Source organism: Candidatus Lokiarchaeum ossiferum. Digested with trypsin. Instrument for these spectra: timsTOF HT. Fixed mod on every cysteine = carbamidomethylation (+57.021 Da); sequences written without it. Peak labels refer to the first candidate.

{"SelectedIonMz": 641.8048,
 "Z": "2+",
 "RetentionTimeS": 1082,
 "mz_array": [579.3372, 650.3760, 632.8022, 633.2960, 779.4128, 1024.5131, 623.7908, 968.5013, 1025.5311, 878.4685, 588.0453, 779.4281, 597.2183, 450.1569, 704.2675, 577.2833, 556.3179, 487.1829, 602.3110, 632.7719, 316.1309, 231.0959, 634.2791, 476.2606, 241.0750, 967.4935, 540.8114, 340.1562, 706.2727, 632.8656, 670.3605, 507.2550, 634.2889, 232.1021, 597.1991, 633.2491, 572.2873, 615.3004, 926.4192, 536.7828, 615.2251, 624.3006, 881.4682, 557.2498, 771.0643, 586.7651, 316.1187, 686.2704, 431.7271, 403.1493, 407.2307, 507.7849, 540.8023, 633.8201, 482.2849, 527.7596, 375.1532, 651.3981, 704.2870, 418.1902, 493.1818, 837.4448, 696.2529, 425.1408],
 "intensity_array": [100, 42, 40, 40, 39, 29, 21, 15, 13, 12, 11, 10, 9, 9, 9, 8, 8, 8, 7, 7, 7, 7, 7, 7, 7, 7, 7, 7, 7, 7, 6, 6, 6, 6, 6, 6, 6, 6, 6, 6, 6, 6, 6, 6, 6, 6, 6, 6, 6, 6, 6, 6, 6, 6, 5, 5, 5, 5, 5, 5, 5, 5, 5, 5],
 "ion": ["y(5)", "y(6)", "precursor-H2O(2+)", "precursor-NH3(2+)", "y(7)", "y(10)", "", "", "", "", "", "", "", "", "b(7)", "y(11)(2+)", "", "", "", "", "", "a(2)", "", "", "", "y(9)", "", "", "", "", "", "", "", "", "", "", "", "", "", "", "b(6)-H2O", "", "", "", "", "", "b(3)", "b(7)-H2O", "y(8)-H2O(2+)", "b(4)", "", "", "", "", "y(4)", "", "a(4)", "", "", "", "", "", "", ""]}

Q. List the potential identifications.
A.
  EEGSTEAPLGHR - 99%

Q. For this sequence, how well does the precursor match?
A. The mass error is +0.1 ppm, as the calculated m/z is 641.8047.

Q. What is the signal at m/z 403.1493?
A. Ion b(4) is the peak at m/z 403.1493: the first 4 residues (EEGS), charge 1+.